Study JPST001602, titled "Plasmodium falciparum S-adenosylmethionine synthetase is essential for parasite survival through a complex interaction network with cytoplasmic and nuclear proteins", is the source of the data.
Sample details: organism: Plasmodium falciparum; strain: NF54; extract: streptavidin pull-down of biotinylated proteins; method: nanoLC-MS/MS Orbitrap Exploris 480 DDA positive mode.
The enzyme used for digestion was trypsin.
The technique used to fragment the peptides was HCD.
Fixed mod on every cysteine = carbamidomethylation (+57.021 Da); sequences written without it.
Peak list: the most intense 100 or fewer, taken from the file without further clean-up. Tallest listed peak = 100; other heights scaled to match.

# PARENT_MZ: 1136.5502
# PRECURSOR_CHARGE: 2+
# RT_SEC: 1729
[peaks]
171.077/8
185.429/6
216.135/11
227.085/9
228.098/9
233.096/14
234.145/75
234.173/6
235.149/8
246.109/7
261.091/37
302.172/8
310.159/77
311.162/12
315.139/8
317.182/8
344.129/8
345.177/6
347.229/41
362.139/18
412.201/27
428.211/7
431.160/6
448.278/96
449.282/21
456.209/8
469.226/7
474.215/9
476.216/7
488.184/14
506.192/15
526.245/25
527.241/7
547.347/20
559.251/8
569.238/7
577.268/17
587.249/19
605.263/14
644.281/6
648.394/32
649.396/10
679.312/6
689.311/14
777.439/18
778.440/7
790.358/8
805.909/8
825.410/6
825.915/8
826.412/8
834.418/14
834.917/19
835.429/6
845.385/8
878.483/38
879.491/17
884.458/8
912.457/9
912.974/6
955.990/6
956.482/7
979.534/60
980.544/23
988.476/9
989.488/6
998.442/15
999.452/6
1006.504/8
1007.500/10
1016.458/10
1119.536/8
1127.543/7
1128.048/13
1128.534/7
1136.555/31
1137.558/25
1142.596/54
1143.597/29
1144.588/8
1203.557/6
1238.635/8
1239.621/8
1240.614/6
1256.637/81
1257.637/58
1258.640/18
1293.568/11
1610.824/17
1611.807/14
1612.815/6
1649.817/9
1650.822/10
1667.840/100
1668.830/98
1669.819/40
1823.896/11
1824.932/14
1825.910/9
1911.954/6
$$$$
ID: METSGVGK[Biotin]NYTTETVTLSK (90%)
Modifications: biotinylation on K8 | Monoisotopic mass: 2271.0763 Da | Mass error: +4.2 ppm | Explained intensity: 79% | Cleavages seen: 16 of 18 | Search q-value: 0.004
Fragment ions: 216.135 y2-18; 228.098 int(TSG-18); 233.096 a2; 234.145 y2; 235.149 y2 isotope; 246.109 int(TSG); 261.091 b2; 302.172 int(TVT); 344.129 b3-18; 345.177 int(TSGV); 347.229 y3; 362.139 b3; 412.201 int(GK[Biotin]); 431.160 b4-18; 448.278 y4; 449.282 y4 isotope; 469.226 int(K[Biotin]N); 488.184 b5-18; 506.192 b5; 526.245 int(GK[Biotin]N); 547.347 y5; 577.268 a6; 587.249 b6-18; 605.263 b6; 648.394 y6; 649.396 y6 isotope; 689.311 int(GK[Biotin]NY); 777.439 y7; 778.440 y7 isotope; 805.909 y12^2+; 825.410 y13-18^2+; 825.915 y13-17^2+; 826.412 y13-17^2+ isotope; 834.418 y13^2+; 834.917 y13^2+ isotope; 878.483 y8; 879.491 y8 isotope; 912.457 y15^2+; 955.990 y16^2+; 979.534 y9; 980.544 y9 isotope; 998.442 b8-18; 999.452 b8-18 isotope; 1006.504 y17^2+; 1016.458 b8; 1127.543 prec-18^2+; 1128.048 prec-17^2+; 1136.555 prec^2+; 1142.596 y10; 1143.597 y10 isotope; 1238.635 y11-18; 1239.621 y11-17; 1240.614 y11-17 isotope; 1256.637 y11; 1257.637 y11 isotope; 1258.640 y11 2nd isotope; 1293.568 b10; 1610.824 y12; 1649.817 y13-18; 1650.822 y13-18 isotope; 1667.840 y13; 1668.830 y13 isotope; 1669.819 y13 2nd isotope